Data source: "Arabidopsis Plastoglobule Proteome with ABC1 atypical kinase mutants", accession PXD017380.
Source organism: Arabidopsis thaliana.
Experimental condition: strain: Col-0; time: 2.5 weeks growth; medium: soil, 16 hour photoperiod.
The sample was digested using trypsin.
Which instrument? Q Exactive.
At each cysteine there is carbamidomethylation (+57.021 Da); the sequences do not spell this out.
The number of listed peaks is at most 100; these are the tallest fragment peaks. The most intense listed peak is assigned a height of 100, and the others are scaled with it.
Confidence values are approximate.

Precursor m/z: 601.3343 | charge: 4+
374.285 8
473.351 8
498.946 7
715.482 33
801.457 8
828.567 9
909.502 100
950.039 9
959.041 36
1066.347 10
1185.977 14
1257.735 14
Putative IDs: {"GLSDLVTDTDKASEAAILEVVKK": "high, 90%"}
Error: +5.4 ppm
Explained intensity: 88%
Bond coverage: 8 of 22
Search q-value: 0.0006
Measured neutral mass: 2401.308 Da
Order taken from the database: G1-L5, T7-D8, T9-K11, A12-A16, L18-E19, V21-K23
Identified fragments: 374.285 is y3, 473.351 is y4, 715.482 is y6, 801.457 is y15^2, 828.567 is y7, 909.502 is y17^2, 950.039 is y18-H2O^2, 959.041 is y18^2, 1257.735 is y12